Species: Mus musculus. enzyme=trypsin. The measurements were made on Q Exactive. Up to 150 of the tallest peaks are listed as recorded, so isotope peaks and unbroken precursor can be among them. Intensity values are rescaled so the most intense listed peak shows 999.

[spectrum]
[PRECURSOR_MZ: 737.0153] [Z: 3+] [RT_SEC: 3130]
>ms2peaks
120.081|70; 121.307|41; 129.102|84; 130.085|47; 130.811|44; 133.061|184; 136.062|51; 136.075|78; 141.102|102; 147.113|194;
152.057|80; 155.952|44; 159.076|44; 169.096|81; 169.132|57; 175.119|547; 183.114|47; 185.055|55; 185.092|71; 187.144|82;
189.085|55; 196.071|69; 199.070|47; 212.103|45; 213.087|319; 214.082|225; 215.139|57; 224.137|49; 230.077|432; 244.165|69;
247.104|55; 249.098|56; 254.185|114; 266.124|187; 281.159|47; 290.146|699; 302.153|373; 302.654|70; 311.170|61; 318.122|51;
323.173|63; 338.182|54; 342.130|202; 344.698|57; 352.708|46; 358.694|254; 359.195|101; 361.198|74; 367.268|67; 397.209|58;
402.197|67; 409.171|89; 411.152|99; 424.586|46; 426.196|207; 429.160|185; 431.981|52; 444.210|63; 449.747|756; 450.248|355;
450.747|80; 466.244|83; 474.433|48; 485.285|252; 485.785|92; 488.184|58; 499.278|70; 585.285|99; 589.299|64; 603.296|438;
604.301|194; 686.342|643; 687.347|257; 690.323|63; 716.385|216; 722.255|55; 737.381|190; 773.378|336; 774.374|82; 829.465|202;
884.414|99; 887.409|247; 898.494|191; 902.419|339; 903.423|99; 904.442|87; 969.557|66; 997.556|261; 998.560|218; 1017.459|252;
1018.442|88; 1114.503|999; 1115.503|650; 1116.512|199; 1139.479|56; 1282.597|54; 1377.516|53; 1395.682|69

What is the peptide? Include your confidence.
HQLSHLLS[+79.9663]VPDESPALDDR [confident]

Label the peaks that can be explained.
175.119 y1+
290.146 y2+
589.299 y5+
686.342 y6+
773.378 y7+
902.419 y8+
1017.459 y9+
1114.503 y10+
266.124 b2+
466.244 b4+
603.296 b5+
302.153 b5++
716.385 b6+
358.694 b6++
829.465 b7+
884.414 y8-H2O+
1282.597 y12-H3PO4+
1395.682 y13-H3PO4+
249.098 b2-NH3+
361.198 b3-H2O+
585.285 b5-H2O+
898.494 b8-H3PO4+
449.747 b8-H3PO4++
997.556 b9-H3PO4+
499.278 b9-H3PO4++
141.102 int. PA-CO
169.096 int. PA
185.092 int. SP
213.087 int. PD
338.182 int. LSH
342.130 int. PDE
397.209 int. PALD
429.160 int. PDES
302.654 b5++ iso1
359.195 b6++ iso1
450.248 b8-H3PO4++ iso1
450.747 b8-H3PO4++ iso2
604.301 b5+ iso1
687.347 y6+ iso1
903.423 y8+ iso1
998.560 b9-H3PO4+ iso1
1115.503 y10+ iso1
1116.512 y10+ iso2

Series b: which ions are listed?
b2, b4, b5, b6 and b7.